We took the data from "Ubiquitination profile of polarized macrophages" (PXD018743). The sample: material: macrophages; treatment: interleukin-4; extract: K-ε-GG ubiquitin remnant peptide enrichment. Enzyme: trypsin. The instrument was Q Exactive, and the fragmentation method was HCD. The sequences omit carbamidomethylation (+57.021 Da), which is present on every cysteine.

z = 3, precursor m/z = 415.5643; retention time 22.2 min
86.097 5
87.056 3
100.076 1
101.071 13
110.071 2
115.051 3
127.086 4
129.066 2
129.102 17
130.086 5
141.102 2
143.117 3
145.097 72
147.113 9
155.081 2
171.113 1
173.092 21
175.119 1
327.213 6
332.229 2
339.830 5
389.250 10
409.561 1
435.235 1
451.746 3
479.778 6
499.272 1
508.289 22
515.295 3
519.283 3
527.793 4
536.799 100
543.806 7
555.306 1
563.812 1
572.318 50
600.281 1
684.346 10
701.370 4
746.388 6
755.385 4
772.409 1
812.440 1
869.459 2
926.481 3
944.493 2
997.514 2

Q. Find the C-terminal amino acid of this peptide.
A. The residue is lysine (K).

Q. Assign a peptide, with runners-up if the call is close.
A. TAGLRPMEK(gg)K
Probability: 99%
Alternatives: none close

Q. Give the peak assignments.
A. 86.10 (Imm-L/I), 101.07 (internal AG-CO), 129.07 (internal AG), 129.10 (y1-H2O), 130.09 (y1-NH3), 143.12 (internal GL-CO), 145.10 (a2), 147.11 (y1), 155.08 (b2-H2O), 171.11 (internal GL), 173.09 (b2), 327.21 (internal GLR), 389.25 (y2), 409.56 (precursor-H2O^3), 451.75 (y6^2), 508.29 (y7^2), 527.79 (y8-H2O^2), 536.80 (y8^2), 572.32 (y9^2), 600.28 (internal PMEK(gg)), 746.39 (y5)

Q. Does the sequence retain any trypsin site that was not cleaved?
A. Zero missed sites.